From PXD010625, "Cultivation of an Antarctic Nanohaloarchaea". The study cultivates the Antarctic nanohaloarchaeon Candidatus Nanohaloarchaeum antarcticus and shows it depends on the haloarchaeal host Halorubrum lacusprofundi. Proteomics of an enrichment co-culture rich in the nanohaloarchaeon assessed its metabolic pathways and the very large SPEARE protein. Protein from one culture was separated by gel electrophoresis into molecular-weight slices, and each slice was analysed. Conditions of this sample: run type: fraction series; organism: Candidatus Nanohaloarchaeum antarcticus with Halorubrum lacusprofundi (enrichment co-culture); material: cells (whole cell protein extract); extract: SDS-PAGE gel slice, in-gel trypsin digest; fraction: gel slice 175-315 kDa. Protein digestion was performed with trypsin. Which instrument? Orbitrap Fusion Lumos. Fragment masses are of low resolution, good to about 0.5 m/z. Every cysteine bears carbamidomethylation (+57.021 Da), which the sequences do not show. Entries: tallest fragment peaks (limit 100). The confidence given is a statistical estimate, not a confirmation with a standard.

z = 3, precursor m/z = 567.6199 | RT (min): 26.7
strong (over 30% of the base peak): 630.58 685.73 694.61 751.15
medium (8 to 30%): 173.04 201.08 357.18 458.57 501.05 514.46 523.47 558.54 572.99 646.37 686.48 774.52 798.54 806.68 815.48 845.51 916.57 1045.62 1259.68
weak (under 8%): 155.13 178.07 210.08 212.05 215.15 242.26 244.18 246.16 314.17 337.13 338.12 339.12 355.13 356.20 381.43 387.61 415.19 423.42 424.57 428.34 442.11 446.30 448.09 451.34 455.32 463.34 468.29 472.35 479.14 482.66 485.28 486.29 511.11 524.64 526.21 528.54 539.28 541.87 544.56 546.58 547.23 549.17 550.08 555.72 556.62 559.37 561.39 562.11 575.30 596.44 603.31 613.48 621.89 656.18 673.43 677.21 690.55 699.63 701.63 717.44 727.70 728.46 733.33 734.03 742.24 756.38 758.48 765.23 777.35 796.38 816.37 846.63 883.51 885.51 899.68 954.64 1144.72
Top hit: AEIQDVEAAKAEAEAR (0.99)
Modifications: none | Calculated monoisotopic mass: 1699.8377 Da | Explained intensity: 59% | Observed mass: 1699.838 Da | Order taken from the database: A13-E14, A15-R16
Peaks accounted for:
| m/z | ion |
|---|---|
| 201.08 | b2 |
| 246.16 | y2 |
| 314.17 | b3 |
| 357.18 | y3-H2O |
| 423.42 | y8 2+ |
| 446.30 | y4 |
| 458.57 | y9 2+ |
| 501.05 | y14 3+ |
| 514.46 | y10-H2O 2+ |
| 523.47 | y10 2+ |
| 539.28 | b5-H2O |
| 572.99 | y11 2+ |
| 575.30 | y5 |
| 630.58 | y12 2+ |
| 646.37 | y6 |
| 694.61 | y13 2+ |
| 728.46 | b14 2+ |
| 751.15 | y14 2+ |
| 774.52 | y7 |
| 806.68 | y15-H2O 2+ |
| 815.48 | y15 2+ |
| 845.51 | y8 |
| 846.63 | y8 isotope |
| 916.57 | y9 |
| 1045.62 | y10 |
| 1144.72 | y11 |
| 1259.68 | y12 |